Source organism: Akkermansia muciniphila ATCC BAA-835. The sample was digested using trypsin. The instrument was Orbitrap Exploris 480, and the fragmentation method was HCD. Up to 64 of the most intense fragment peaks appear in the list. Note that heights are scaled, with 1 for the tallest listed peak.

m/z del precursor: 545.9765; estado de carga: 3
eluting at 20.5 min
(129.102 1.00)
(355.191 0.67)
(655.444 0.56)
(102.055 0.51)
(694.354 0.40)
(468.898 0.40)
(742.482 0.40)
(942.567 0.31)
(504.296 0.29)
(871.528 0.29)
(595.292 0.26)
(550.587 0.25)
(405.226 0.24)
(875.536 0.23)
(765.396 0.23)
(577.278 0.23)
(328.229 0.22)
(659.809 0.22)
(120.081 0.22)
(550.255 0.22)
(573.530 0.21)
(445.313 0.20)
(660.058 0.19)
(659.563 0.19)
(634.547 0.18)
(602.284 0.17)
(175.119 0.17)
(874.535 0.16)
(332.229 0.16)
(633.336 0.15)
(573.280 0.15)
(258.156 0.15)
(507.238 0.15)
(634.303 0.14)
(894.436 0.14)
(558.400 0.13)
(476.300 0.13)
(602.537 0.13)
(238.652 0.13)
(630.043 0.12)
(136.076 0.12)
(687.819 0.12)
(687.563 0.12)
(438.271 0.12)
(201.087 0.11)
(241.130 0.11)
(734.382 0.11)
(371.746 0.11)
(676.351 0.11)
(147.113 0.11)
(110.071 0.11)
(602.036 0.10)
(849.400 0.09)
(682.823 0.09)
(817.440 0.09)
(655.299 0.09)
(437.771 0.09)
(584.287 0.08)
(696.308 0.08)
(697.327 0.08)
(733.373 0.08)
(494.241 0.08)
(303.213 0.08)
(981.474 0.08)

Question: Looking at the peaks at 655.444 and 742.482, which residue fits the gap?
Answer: They sit 87.038 apart, and that matches serine (S) (residue mass 87.032).

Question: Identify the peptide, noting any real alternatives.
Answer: KYMATVAESPLLGKK - very strong

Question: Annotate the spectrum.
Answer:
102.055	immonium E
129.102	y1-H2O
136.076	immonium Y
147.113	y1
328.229	y6 2+
332.229	y3
371.746	y7 2+
445.313	y4
494.241	b4
558.400	y5
577.278	b5-H2O
595.292	b5
655.444	y6
676.351	b6-H2O
694.354	b6
742.482	y7
765.396	b7
871.528	y8
894.436	b8
942.567	y9
981.474	b9

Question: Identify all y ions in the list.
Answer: y1, y3, y4, y5, y6, y7, y8 and y9.